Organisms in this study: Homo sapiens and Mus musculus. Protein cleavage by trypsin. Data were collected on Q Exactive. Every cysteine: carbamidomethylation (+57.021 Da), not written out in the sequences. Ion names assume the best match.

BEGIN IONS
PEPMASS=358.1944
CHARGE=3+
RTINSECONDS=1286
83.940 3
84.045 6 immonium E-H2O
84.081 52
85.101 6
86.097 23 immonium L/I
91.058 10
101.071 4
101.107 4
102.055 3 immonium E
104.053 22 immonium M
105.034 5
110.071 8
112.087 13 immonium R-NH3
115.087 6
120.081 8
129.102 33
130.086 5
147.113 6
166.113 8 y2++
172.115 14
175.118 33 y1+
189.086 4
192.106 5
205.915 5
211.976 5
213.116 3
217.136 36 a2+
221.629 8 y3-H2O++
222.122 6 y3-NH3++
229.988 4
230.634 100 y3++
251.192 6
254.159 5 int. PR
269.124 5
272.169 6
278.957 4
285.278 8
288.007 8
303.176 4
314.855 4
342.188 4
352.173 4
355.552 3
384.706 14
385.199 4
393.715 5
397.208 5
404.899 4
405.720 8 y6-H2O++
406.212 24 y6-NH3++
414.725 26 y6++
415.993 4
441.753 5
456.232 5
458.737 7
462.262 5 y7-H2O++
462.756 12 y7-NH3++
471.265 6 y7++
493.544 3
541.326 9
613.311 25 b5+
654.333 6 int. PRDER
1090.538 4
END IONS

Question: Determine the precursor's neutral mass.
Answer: Neutral mass = 3 × (m/z − 1.00728) = 1071.561 Da.

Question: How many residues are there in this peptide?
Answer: Its length is 8 residues.

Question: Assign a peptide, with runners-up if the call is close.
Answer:
#1 MLPRDERR | firm, 99%

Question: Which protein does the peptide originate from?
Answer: Reticulocalbin-1 (RCN1, Q15293, Homo sapiens), residues 167 to 174; number of other genes with the same peptide: 1.

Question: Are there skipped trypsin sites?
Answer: 2 left uncut: after R4 and R7.

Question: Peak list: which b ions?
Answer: b5.